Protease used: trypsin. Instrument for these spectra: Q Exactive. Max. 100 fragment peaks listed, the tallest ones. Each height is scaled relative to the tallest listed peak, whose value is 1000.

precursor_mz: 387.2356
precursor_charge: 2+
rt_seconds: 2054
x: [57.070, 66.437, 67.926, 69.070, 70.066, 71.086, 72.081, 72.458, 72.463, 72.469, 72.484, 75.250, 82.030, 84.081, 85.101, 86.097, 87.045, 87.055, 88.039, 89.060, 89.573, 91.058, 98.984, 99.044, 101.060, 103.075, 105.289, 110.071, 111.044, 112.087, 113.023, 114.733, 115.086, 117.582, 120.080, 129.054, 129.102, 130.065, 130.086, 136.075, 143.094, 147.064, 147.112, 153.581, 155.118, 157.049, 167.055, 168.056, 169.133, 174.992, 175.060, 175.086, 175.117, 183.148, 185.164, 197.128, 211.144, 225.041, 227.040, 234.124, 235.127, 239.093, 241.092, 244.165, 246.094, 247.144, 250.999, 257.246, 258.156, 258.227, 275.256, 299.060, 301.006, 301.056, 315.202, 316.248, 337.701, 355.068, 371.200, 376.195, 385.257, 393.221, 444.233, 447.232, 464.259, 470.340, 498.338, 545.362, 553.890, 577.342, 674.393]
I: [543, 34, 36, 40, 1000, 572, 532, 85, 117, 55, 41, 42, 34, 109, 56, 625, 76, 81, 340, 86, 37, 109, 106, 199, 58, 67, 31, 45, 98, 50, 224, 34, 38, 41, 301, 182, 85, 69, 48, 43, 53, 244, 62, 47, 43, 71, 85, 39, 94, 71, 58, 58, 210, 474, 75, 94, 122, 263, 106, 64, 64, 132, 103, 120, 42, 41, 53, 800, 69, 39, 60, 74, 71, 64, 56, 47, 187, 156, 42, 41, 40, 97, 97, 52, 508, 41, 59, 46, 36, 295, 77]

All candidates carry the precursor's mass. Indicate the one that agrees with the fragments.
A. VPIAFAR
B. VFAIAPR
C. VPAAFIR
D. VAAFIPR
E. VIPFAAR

Choose A, VPIAFAR.

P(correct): 99%
Identified fragments: 70.066: P immonium, 86.097: L/I immonium, 72.081: V immonium, 464.259: y4+, 120.080: F immonium, 577.342: y5+, 175.117: y1+, 337.701: y6++, 393.221: y3+, 197.128: b2+, 169.133: a2+, 674.393: y6+, 447.232: y4-NH3+, 112.087: R-NH3 immonium, 376.195: y3-NH3+